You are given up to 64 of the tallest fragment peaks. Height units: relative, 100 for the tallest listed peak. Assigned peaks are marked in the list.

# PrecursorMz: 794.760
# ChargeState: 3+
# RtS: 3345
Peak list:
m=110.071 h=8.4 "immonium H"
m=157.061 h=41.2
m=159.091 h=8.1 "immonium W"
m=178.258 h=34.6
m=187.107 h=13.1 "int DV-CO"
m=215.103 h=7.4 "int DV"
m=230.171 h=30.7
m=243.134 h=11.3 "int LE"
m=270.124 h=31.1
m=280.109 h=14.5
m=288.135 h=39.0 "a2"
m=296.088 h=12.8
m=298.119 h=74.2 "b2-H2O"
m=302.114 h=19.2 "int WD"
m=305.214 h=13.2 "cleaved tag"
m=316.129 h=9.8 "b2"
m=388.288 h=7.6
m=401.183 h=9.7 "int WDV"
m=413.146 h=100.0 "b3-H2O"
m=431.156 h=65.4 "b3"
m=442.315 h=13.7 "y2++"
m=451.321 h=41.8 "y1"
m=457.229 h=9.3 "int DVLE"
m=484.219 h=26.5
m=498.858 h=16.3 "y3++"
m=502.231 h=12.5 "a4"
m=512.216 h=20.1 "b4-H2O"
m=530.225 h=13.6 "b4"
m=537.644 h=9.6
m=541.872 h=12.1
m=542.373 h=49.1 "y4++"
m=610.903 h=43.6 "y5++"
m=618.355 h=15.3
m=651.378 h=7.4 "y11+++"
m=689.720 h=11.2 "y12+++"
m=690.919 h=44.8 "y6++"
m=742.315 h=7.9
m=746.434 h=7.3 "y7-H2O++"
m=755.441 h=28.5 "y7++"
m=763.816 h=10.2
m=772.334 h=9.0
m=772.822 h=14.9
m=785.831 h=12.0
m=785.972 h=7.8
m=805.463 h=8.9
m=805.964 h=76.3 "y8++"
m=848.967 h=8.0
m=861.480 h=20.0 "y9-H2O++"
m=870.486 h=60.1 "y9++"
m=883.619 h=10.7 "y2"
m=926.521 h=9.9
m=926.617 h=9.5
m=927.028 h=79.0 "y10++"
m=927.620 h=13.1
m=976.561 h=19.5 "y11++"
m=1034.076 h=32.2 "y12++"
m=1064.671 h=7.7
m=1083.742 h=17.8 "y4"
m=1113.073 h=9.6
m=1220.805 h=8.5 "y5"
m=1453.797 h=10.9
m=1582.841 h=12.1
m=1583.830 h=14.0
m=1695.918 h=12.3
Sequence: EWDVLETEC(cam)HSLK(tmtpro)K(tmtpro) (firm)
Molecular formula: C93[13C]14H170N22[15N]4O32S | Calculated monoisotopic mass: 2381.2546 Da | Intensity explained: 71% | Bond coverage: 12 of 13 | Neutral mass: 2381.258 Da

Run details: The analysed material came from Mus musculus. Experimental condition: material: heart. Digestion of the proteins employed trypsin. Instrument: Orbitrap Fusion Lumos; fragmentation: HCD.